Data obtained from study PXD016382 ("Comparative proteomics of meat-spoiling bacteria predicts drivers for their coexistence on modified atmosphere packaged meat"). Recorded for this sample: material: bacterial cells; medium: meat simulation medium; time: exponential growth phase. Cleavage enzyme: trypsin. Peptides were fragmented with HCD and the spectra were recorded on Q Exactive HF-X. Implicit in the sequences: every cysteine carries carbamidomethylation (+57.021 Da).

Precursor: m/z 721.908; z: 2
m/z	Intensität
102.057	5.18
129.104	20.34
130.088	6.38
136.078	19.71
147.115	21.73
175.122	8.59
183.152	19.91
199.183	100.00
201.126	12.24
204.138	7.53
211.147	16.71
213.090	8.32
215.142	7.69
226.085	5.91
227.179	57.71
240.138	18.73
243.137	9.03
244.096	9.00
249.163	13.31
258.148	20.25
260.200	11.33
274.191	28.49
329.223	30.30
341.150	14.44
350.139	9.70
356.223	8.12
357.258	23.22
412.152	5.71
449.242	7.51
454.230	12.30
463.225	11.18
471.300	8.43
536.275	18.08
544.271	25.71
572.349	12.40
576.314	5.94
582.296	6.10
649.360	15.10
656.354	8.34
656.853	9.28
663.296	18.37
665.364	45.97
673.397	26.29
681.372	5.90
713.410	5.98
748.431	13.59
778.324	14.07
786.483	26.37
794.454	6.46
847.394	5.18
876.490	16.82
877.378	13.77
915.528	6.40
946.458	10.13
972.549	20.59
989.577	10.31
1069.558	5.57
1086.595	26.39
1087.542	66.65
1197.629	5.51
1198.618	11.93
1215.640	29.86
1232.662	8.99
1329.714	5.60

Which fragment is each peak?
y13++ = 665.36, y12-NH3 = 1215.64, y1 = 147.12, y10-NH3 = 972.55, y1-H2O = 129.10, a2 = 183.15, y6 = 536.28, y9 = 876.49, b2 = 211.15, y7 = 649.36, int(PDQ) = 341.15, y8 = 748.43, y10 = 989.58, y13-NH3++ = 656.85, y12 = 1232.66, y13-H2O++ = 656.35, y2 = 204.14, y5 = 449.24, b7 = 794.45, y1-NH3 = 130.09, int(PDQLQ) = 582.30, y13 = 1329.71

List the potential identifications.
* IPDQLQVISSGTGK (99%)
Looks chimeric with: LLENGELTTNPIK (2+), giving b2 = 227.18, y2 = 260.20, b3 = 356.22, y4 = 471.30, y5 = 572.35, y6 = 673.40, y7 = 786.48, y8 = 915.53, y10 = 1086.60